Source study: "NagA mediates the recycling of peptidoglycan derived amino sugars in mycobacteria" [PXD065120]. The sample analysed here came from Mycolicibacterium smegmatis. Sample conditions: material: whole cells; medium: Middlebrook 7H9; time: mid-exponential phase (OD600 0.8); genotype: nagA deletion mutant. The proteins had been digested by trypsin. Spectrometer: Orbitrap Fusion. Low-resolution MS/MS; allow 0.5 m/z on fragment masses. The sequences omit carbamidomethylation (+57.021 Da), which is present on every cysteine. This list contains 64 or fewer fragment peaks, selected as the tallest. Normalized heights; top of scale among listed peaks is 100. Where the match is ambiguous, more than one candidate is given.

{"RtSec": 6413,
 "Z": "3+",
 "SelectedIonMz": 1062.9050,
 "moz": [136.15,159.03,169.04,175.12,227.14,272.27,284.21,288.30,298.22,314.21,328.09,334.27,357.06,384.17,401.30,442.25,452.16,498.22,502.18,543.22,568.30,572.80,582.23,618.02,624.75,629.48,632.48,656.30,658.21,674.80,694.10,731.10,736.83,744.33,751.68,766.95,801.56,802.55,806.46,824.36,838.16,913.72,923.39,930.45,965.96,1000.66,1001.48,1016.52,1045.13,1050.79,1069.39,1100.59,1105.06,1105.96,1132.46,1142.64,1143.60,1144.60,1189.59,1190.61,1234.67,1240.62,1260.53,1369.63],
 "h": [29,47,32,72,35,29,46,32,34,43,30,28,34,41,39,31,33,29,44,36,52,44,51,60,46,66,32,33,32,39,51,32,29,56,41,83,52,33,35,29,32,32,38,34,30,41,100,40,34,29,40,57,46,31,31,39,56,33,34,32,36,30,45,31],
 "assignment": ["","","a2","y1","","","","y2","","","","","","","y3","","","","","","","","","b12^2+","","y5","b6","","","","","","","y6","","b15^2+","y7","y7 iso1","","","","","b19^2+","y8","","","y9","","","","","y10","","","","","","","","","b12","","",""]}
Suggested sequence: VPALHNTSTLEALNAIGAAELVAEGDVELLR
Conf.: 99%
Modifications: none | Elemental formula: C139H232N38O47 | Calculated monoisotopic mass: 3185.6932 Da | Error: -0.0 ppm | Backbone bonds with an ion: 13 of 30 | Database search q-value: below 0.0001 | Species: Mycolicibacterium smegmatis | Measured neutral mass: 3185.693 Da | Residues whose order the peaks leave open: V1-N6, T7-A12, L13-A15, I16-A19, E20-L21, V27-E28